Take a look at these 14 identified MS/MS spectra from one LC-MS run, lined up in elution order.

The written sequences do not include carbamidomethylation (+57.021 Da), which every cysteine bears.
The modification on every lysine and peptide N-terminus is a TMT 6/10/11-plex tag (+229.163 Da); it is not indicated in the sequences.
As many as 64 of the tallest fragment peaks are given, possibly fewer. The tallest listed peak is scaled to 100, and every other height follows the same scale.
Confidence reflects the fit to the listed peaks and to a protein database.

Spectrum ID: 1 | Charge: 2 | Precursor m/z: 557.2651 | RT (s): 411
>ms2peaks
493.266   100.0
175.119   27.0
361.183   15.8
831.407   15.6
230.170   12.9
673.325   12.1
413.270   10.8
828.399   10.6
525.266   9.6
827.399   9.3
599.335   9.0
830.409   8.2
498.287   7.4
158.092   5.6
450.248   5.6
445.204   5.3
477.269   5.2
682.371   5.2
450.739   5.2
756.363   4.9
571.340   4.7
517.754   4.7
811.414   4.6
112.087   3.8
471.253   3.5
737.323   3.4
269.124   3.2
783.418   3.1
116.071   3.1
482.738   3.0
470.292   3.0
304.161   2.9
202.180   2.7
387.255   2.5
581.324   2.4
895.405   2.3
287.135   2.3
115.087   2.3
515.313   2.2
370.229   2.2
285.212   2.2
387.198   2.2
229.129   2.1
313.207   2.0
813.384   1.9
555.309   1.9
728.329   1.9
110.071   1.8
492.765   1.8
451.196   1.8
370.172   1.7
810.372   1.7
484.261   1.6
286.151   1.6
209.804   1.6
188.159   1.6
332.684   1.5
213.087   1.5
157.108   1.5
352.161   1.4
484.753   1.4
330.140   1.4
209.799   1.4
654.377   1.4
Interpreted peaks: 175.119 y1+; 230.170 intact tag; 673.325 y6-CH4SO+; 525.266 parent-CH4SO++; 599.335 b4-CH4SO+; 498.287 b3-CH4SO+; 158.092 y1-NH3+; 112.087 immonium R-NH3; 737.323 y6+; 304.161 y2+; 287.135 y2-NH3+; 370.229 b2-CH4SO+; 387.198 y3-CH4SO+; 451.196 y3+; 810.372 b5+; 286.151 y2-H2O+; 157.108 y1-H2O+
ID: M[Oxidation]GQTM[Oxidation]ER (good)
Monoisotopic mass: 1112.5157 Da | Order not fixed by the main ion series: G2-T4

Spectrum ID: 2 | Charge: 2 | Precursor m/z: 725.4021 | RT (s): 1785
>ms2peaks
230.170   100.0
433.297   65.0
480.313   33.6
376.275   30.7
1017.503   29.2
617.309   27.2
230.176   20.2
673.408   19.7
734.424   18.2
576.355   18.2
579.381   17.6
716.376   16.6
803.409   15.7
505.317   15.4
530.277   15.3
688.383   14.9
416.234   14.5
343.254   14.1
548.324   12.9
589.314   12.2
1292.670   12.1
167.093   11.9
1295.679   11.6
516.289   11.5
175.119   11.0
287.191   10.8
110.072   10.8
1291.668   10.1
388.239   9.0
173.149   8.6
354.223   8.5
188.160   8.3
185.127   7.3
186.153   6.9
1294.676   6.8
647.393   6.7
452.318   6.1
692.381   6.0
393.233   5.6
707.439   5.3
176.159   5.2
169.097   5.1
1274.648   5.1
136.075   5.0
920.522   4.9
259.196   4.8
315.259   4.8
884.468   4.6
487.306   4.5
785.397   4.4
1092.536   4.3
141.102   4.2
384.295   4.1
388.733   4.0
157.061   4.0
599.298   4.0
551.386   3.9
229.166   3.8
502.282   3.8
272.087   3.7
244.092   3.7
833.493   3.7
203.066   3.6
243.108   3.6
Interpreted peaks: 230.170 intact tag; 433.297 y2+; 376.275 y1+; 1017.503 b8+; 617.309 b4+; 734.424 y5+; 716.376 b5+; 803.409 b6+; 530.277 b3+; 688.383 a5+; 416.234 b2+; 548.324 y3+; 589.314 a4+; 287.191 b1+; 388.239 a2+; 647.393 y4+; 920.522 y7+; 259.196 a1+; 884.468 b7-H2O+; 785.397 b6-H2O+; 599.298 b4-H2O+; 502.282 a3+; 833.493 y6+
ID: GENSVSVDGK (firm)
Monoisotopic mass: 1448.7877 Da | Order not fixed by the main ion series: none

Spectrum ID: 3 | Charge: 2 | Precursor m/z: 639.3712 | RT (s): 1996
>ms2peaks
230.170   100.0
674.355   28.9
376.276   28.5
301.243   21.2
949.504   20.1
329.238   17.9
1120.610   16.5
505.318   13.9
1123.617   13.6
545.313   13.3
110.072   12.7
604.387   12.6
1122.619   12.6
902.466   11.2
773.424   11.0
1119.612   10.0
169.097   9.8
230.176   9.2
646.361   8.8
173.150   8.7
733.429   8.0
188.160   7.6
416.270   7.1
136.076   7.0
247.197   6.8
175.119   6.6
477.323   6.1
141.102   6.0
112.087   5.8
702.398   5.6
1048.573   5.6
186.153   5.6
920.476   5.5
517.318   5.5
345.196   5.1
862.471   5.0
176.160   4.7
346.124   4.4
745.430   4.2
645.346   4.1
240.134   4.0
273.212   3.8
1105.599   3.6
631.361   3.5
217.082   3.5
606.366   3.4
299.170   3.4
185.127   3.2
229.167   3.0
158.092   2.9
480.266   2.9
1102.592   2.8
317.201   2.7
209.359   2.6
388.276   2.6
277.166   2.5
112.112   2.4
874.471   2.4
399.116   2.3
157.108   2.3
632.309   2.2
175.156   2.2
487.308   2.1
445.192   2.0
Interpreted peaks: 230.170 intact tag; 674.355 b4+; 376.276 y1+; 301.243 a1+; 949.504 y6+; 329.238 b1+; 505.318 y2+; 545.313 b3+; 604.387 y3+; 902.466 b6+; 773.424 b5+; 646.361 a4+; 733.429 y4+; 416.270 b2+; 517.318 a3+; 862.471 y5+; 346.124 internal-SEE; 745.430 a5+; 388.276 a2+; 874.471 a6+; 487.308 y2-H2O+; 445.192 internal-SEEV
ID: VSEEVEK (firm)
Monoisotopic mass: 1276.7280 Da | Order not fixed by the main ion series: none

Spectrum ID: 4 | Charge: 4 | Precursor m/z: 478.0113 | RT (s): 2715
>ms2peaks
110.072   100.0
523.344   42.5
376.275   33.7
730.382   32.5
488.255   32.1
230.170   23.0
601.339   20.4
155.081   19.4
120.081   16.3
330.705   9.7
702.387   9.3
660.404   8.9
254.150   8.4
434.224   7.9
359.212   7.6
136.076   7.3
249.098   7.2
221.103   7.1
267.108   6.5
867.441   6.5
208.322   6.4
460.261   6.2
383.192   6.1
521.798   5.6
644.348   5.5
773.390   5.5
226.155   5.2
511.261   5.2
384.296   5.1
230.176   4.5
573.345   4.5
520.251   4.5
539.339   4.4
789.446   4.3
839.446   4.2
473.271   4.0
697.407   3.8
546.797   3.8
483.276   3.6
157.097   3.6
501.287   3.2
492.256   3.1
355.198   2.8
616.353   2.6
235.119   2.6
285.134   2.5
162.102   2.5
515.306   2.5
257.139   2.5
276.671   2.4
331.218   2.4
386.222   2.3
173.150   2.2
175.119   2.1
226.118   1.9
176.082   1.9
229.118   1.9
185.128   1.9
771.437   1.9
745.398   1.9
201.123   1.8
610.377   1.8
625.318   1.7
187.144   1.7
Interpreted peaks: 110.072 immonium H; 523.344 y2+; 376.275 y1+; 730.382 b4+; 488.255 b2+; 230.170 intact tag; 601.339 b3+; 155.081 internal-PG; 120.081 immonium F; 330.705 y3++; 702.387 y10-H2O++; 660.404 y3+; 254.150 internal-PGV; 434.224 b5++; 359.212 b1+; 249.098 internal-EH-H2O; 267.108 internal-EH; 867.441 b5+; 460.261 a2+; 383.192 internal-PGVE; 521.798 y7++; 511.261 b7++; 573.345 a3+; 520.251 internal-PGVEH; 789.446 y4+; 839.446 a5+; 473.271 y6++; 157.097 internal-GV; 235.119 internal-HP; 285.134 internal-HF; 257.139 internal-HF-CO; 331.218 a1+; 386.222 y4-H2O++; 229.118 internal-VE; 771.437 y4-H2O+; 201.123 internal-VE-CO; 625.318 b9++
ID: EELEHPGVEHFK (firm)
Monoisotopic mass: 1908.0147 Da | Order not fixed by the main ion series: none

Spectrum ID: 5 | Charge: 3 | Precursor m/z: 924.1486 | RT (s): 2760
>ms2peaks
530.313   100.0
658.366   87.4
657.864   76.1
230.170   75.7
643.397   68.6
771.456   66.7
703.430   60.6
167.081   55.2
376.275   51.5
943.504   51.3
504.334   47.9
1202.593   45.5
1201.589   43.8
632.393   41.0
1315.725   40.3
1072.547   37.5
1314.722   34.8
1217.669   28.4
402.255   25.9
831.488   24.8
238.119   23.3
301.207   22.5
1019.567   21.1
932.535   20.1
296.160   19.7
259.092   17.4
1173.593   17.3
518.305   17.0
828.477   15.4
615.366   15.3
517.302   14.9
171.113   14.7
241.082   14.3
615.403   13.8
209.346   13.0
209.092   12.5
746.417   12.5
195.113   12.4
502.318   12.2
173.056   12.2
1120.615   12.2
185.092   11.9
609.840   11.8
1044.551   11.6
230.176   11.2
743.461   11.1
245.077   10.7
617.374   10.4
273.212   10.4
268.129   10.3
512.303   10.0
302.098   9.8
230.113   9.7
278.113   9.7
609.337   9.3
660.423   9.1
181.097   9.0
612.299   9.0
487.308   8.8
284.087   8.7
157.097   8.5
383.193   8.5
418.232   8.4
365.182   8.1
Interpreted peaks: 530.313 b3+; 658.366 y10++ M+1; 657.864 y10++; 230.170 intact tag; 643.397 b4+; 771.456 b5+; 703.430 y4+; 167.081 internal-PS-H2O; 376.275 y1+; 943.504 b7+; 504.334 y2+; 1202.593 b9+ M+1; 1201.589 b9+; 632.393 y3+; 1315.725 y10+ M+1; 1072.547 b8+; 1314.722 y10+; 1217.669 y9+; 402.255 b2+; 831.488 y5+; 301.207 b1+; 1019.567 y7+; 932.535 y6+; 296.160 internal-PPT; 259.092 internal-EE; 1173.593 a9+; 828.477 b6+; 615.366 y3-NH3+; 241.082 internal-EE-H2O; 615.403 a4+; 195.113 internal-PP; 502.318 a3+; 173.056 internal-GD; 1120.615 y8+; 185.092 internal-PS; 609.840 y9++ M+1; 1044.551 a8+; 743.461 a5+; 245.077 internal-DE; 273.212 a1+; 512.303 b3-H2O+; 302.098 internal-GDE; 230.113 internal-TQ; 609.337 y9++; 612.299 internal-PPTSTQ; 487.308 y2-NH3+; 284.087 internal-GDE-H2O; 157.097 internal-PS-CO; 383.193 internal-PPTS
ID: ATQLQGDEEPSAPPTSTQAQQK (firm)
Monoisotopic mass: 2769.4187 Da | Order not fixed by the main ion series: P10-A12

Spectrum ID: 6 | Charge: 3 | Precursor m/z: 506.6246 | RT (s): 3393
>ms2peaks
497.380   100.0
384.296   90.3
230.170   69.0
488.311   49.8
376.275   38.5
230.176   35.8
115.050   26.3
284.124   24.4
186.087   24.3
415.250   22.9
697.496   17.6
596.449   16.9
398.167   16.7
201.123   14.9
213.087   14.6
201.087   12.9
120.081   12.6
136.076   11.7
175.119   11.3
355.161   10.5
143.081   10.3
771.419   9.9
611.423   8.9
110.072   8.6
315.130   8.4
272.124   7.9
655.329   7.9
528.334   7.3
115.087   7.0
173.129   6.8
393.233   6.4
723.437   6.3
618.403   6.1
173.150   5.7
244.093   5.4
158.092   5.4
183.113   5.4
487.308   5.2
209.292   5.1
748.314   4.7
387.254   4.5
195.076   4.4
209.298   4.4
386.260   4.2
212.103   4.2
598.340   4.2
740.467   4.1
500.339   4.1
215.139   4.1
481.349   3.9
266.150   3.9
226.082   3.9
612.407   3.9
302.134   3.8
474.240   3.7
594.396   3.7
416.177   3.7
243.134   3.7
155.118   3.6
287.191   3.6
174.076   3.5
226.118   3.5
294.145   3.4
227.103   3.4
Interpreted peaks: 230.170 intact tag; 376.275 y1+; 415.250 b2+; 771.419 b5+; 528.334 b3+; 618.403 y3+; 487.308 y2-H2O+; 387.254 a2+; 500.339 a3+; 287.191 b1+
ID: GQLQDELEK (good)
Monoisotopic mass: 1516.8503 Da | Order not fixed by the main ion series: Q4-D5, L7-E8

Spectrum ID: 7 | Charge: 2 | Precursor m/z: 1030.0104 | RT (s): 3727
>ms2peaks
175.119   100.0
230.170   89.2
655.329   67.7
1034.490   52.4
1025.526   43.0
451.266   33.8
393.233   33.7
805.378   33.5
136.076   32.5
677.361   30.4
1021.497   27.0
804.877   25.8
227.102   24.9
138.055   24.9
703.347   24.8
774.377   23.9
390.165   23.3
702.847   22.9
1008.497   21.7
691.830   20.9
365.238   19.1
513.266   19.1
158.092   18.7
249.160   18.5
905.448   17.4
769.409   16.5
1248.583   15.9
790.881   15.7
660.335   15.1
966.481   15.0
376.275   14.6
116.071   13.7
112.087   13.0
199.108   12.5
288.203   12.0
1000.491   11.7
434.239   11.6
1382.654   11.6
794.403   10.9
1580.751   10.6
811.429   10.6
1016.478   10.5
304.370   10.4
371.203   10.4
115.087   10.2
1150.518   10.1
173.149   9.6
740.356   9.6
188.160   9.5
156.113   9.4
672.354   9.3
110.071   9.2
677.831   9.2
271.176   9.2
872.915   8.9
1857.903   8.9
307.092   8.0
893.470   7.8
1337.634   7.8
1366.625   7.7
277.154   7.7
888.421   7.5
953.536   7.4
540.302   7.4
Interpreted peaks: 175.119 y1+; 230.170 intact tag; 655.329 b3+; 1034.490 y8+; 1025.526 b6+; 451.266 y3+; 393.233 b1+; 805.378 b11++ M+1; 136.076 immonium Y; 677.361 y5+; 1021.497 parent-NH3++; 804.877 b11++; 227.102 internal-PE; 703.347 y11++ M+1; 774.377 y6-NH3+; 390.165 internal-PEY; 702.847 y11++; 1008.497 b6-NH3+; 691.830 b9++; 365.238 a1+; 158.092 y1-NH3+; 249.160 internal-YL-CO; 905.448 y7+; 1248.583 y10+; 660.335 y5-NH3+; 112.087 immonium R-NH3; 199.108 internal-PE-CO; 288.203 y2+; 434.239 y3-NH3+; 1382.654 b9+; 794.403 b4-NH3+; 811.429 b4+; 1016.478 y8-H2O+; 371.203 internal-DRV; 740.356 b10++; 271.176 y2-NH3+; 893.470 b5-NH3+; 277.154 internal-YL; 888.421 y7-NH3+; 540.302 b2+
ID: YFDRVDENNPEYLR (firm)
Monoisotopic mass: 2058.0010 Da | Order not fixed by the main ion series: V5-D6

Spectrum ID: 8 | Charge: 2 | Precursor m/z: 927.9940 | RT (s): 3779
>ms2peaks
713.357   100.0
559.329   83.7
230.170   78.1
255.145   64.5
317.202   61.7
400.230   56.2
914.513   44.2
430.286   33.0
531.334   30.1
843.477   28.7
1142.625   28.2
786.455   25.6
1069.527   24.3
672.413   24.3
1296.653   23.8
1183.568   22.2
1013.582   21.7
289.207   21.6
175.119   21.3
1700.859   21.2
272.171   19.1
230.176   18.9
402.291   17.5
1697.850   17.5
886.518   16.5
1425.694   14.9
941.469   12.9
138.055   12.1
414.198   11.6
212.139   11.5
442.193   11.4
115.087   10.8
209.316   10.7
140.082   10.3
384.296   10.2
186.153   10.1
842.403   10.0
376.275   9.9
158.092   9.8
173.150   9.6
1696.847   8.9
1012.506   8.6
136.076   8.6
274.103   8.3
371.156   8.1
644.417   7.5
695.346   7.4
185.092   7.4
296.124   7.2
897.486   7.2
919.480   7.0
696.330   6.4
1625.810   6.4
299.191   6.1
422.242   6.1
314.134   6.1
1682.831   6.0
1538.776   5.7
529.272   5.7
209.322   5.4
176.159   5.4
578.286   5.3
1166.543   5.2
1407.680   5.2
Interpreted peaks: 713.357 y7+; 559.329 b3+; 230.170 intact tag; 255.145 y2-NH3+; 317.202 b1+; 400.230 y4+; 914.513 b7+; 430.286 b2+; 531.334 a3+; 843.477 b6+; 1142.625 b9+; 786.455 b5+; 1069.527 y11+; 672.413 b4+; 1296.653 y13+; 1183.568 y12+; 1013.582 b8+; 289.207 a1+; 175.119 y1+; 272.171 y2+; 402.291 a2+; 886.518 a7+; 1425.694 y14+; 941.469 y9+; 414.198 internal-ELNG; 442.193 internal-PSEGA; 842.403 y8+; 158.092 y1-NH3+; 1012.506 y10+; 274.103 internal-SEG; 371.156 internal-PSEG; 644.417 a4+; 695.346 y7-H2O+; 185.092 internal-PS; 296.124 internal-EPS-H2O; 897.486 b7-NH3+; 919.480 parent-NH3++; 696.330 y7-NH3+; 314.134 internal-EPS; 1538.776 y15+; 529.272 y5+; 1166.543 y12-NH3+; 1407.680 y14-H2O+
ID: SLELNGAVEPSEGAPR (firm)
Monoisotopic mass: 1853.9686 Da | Order not fixed by the main ion series: P10-S11, G13-A14

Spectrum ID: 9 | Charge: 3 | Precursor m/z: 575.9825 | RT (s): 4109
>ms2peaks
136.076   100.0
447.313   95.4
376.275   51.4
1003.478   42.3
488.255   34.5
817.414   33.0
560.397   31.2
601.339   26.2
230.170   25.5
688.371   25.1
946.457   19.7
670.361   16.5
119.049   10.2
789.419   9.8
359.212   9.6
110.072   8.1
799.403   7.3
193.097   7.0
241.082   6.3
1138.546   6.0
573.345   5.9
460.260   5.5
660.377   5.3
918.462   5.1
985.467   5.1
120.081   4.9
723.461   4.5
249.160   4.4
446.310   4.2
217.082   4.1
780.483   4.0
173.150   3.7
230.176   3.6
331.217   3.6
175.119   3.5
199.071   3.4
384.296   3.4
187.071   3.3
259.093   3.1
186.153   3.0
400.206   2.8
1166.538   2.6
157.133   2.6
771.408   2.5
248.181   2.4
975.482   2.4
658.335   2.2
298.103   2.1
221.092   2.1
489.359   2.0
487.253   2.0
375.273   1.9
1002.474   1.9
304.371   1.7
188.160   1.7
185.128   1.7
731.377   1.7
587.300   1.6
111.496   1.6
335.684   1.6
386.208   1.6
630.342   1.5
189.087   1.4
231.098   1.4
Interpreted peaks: 136.076 immonium Y; 447.313 y2+; 376.275 y1+; 1003.478 b7+; 488.255 b2+; 817.414 b5+; 560.397 y3+; 601.339 b3+; 230.170 intact tag; 688.371 b4+; 946.457 b6+; 670.361 b4-H2O+; 789.419 a5+; 359.212 b1+; 799.403 b5-H2O+; 193.097 internal-GY-CO; 241.082 internal-EE-H2O; 1138.546 a8+; 573.345 a3+; 460.260 a2+; 660.377 a4+; 918.462 a6+; 985.467 b7-H2O+; 723.461 y4+; 217.082 internal-SE; 780.483 y5+; 331.217 a1+; 199.071 internal-SE-H2O; 187.071 internal-EG; 259.093 internal-EE; 1166.538 b8+; 157.133 internal-LA-CO; 975.482 a7+; 221.092 internal-GY; 185.128 internal-LA; 189.087 internal-SE-CO; 231.098 internal-EE-CO
ID: EELSEEGYLAK (firm)
Monoisotopic mass: 1724.9238 Da | Order not fixed by the main ion series: none

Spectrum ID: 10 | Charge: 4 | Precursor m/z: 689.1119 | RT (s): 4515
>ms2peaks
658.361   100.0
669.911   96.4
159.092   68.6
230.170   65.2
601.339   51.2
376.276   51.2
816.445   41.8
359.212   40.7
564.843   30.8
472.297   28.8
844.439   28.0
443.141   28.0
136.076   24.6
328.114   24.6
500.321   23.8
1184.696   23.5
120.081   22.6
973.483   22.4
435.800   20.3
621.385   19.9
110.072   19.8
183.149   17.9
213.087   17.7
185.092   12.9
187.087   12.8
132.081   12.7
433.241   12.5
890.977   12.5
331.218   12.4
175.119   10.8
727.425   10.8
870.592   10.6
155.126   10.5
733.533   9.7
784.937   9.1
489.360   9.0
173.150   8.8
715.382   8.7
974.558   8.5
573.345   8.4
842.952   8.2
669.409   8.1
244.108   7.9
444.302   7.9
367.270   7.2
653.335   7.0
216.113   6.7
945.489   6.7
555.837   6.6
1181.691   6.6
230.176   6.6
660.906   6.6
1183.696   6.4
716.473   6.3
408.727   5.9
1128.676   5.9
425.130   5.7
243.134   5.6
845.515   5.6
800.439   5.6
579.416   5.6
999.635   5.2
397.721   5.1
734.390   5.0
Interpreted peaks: 658.361 b4+; 669.911 y7++; 159.092 immonium W; 230.170 intact tag; 601.339 b3+; 376.276 y1+; 816.445 a5+; 359.212 b1+; 564.843 y5++; 472.297 b2+; 844.439 b5+; 443.141 internal-PDDD; 328.114 internal-PDD; 500.321 y4++; 973.483 b6+; 435.800 y3++; 621.385 y6++; 110.072 immonium H; 213.087 internal-PD; 185.092 internal-PD-CO; 890.977 y11++; 331.218 a1+; 727.425 y8++; 870.592 y3+; 733.533 y2+; 784.937 y9++; 573.345 a3+; 244.108 internal-GW; 444.302 a2+; 367.270 y2++; 216.113 internal-GW-CO; 945.489 a6+; 555.837 y5-H2O++; 660.906 y7-H2O++; 1128.676 y5+; 243.134 internal-LE; 999.635 y4+
ID: ELEGWEPDDDPIEEHKK (firm)
Monoisotopic mass: 2752.4164 Da | Order not fixed by the main ion series: P7-D8

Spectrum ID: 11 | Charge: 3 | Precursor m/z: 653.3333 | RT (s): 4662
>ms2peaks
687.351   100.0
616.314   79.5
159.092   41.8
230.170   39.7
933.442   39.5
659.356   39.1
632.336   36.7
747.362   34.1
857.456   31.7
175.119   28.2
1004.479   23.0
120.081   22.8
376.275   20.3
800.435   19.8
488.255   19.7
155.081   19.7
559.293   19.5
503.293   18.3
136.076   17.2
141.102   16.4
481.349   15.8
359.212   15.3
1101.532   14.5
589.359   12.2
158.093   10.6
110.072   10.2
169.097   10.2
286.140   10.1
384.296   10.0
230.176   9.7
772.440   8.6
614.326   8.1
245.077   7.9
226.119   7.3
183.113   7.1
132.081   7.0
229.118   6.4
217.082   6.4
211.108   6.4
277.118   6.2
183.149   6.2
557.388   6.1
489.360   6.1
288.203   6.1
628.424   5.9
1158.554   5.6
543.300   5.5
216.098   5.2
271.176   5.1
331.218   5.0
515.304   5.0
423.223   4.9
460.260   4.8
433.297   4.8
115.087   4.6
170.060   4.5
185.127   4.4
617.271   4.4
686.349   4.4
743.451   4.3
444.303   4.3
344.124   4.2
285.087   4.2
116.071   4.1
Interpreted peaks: 687.351 b5+; 616.314 b4+; 159.092 immonium W; 230.170 intact tag; 933.442 y7+; 659.356 a5+; 632.336 y5+; 747.362 y6+; 857.456 b7+; 175.119 y1+; 1004.479 y8+; 800.435 b6+; 488.255 b2+; 155.081 internal-GP; 559.293 b3+; 503.293 y4+; 141.102 internal-PA-CO; 359.212 b1+; 1101.532 y9+; 158.093 y1-NH3+; 169.097 internal-PA; 772.440 a6+; 614.326 y5-H2O+; 245.077 internal-DE; 226.119 internal-GPA; 217.082 internal-ES; 288.203 y2+; 1158.554 y10+; 216.098 internal-SQ; 271.176 y2-NH3+; 331.218 a1+; 460.260 a2+; 185.127 internal-AL
ID: EEAGALGPAWDESQLR (firm)
Monoisotopic mass: 1956.9744 Da | Order not fixed by the main ion series: S13-Q14

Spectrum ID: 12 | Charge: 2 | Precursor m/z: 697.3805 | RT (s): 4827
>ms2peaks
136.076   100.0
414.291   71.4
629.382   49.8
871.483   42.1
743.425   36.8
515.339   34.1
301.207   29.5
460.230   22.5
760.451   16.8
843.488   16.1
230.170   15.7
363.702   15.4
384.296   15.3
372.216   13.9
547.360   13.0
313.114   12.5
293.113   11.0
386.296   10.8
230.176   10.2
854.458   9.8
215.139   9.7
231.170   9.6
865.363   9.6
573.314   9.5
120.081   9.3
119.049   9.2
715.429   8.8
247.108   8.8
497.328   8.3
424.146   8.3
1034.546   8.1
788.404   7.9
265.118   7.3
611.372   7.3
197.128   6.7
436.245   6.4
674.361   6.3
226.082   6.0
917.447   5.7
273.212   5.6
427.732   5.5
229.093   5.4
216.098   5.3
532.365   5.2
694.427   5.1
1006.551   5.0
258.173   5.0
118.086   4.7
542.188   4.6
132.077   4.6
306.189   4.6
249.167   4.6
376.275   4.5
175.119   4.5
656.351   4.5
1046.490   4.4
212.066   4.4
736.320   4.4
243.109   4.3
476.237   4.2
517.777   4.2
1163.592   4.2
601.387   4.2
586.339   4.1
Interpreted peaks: 136.076 immonium Y; 414.291 b2+; 629.382 b4+; 871.483 b6+; 743.425 b5+; 515.339 b3+; 301.207 b1+; 843.488 a6+; 230.170 intact tag; 293.113 internal-YE; 386.296 a2+; 854.458 b6-NH3+; 215.139 internal-IT; 231.170 y2+; 715.429 a5+; 497.328 b3-H2O+; 1034.546 b7+; 265.118 internal-YE-CO; 611.372 b4-H2O+; 197.128 internal-IT-H2O; 273.212 a1+; 229.093 internal-NN; 216.098 internal-TN; 1006.551 a7+; 118.086 y1+; 243.109 internal-NQ; 1163.592 b8+; 601.387 a4+
ID: AITNNQYEIV (firm)
Monoisotopic mass: 1392.7452 Da | Order not fixed by the main ion series: none

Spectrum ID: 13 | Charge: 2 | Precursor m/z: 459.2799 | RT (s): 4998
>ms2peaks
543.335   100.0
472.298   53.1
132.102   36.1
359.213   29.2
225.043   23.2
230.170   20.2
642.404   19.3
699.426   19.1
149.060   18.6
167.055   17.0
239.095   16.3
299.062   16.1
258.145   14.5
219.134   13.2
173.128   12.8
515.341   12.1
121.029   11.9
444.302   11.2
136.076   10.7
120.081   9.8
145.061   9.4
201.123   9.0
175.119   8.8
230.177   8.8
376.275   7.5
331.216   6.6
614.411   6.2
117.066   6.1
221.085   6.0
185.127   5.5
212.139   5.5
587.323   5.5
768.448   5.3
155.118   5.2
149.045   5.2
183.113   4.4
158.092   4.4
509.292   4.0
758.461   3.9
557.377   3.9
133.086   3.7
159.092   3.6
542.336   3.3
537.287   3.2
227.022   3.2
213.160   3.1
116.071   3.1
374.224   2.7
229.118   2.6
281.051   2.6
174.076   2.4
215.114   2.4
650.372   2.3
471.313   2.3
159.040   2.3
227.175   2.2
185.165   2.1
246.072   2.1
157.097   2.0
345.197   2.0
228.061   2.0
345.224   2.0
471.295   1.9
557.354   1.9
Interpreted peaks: 543.335 b3+; 472.298 b2+; 132.102 y1+; 359.213 b1+; 230.170 intact tag; 642.404 b4+; 699.426 b5+; 258.145 y3-H2O+; 219.134 y2+; 515.341 a3+; 444.302 a2+; 145.061 internal-GS; 201.123 y2-H2O+; 331.216 a1+; 614.411 a4+; 117.066 internal-GS-CO; 185.127 internal-LA; 768.448 b6-H2O+; 157.097 internal-VG
ID: ELAVGSL (firm)
Monoisotopic mass: 916.5432 Da | Order not fixed by the main ion series: none

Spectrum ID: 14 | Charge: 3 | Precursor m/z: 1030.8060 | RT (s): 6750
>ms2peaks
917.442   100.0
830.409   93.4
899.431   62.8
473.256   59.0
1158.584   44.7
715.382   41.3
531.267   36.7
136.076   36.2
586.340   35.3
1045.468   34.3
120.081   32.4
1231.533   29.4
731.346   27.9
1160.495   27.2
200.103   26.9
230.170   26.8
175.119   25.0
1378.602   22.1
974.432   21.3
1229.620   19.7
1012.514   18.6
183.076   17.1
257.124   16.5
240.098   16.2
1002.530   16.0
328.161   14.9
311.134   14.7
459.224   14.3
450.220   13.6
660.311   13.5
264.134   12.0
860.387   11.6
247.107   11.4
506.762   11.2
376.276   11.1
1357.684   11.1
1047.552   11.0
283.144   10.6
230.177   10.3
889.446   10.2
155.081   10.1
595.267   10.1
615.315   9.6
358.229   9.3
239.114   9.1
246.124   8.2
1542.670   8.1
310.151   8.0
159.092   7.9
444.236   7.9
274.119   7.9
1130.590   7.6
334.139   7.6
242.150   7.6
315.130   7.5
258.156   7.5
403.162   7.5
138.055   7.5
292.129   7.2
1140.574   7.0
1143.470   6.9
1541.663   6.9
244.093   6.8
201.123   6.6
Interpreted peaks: 917.442 b6+; 830.409 b5+; 899.431 b6-H2O+; 473.256 b2+; 1158.584 b8+; 715.382 b4+; 531.267 y4-CH4SO+; 136.076 immonium Y; 586.340 b3+; 1045.468 y9-CH4SO+; 120.081 immonium F; 1231.533 y11-CH4SO+; 731.346 y6-CH4SO+; 1160.495 y10-CH4SO+; 200.103 internal-QA; 230.170 intact tag; 175.119 y1+; 1378.602 y12-CH4SO+; 974.432 y8-CH4SO+; 1229.620 b9+; 1012.514 b7-H2O+; 257.124 internal-QQ; 328.161 internal-QAQ; 660.311 y5-CH4SO+; 264.134 internal-QY-CO; 860.387 y7-CH4SO+; 1357.684 b10+; 889.446 a6+; 595.267 y4+; 358.229 b1+; 246.124 internal-SW-CO; 1542.670 y13-CH4SO+ M+1; 159.092 immonium W; 444.236 y3-CH4SO+; 274.119 internal-SW; 1130.590 a8+; 334.139 internal-FAD; 242.150 internal-LQ; 315.130 internal-ANE; 258.156 y2-CH4SO+; 403.162 internal-ESW; 292.129 internal-QY; 1140.574 b8-H2O+; 1541.663 y13-CH4SO+; 244.093 internal-NE; 201.123 internal-SL
ID: QDLEDSLQAQQYFADANEAESWM[Oxidation]R (good)
Monoisotopic mass: 3089.3875 Da | Order not fixed by the main ion series: L7-Q8, Q11-E20, S21-M23

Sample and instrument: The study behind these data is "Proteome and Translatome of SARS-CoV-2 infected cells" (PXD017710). Biological source: Homo sapiens. Human cells were infected with SARS-CoV-2 and their proteome and translatome were profiled at 2, 6, 10 and 24 hours after infection. Samples were multiplexed with TMT labelling, with a bridge channel of control sample, and the pooled multiplex was fractionated by high-pH reversed-phase chromatography. Experimental condition: run type: fraction series; material: cells; fraction: 2. Protease: trypsin. Acquired on Q Exactive HF with HCD.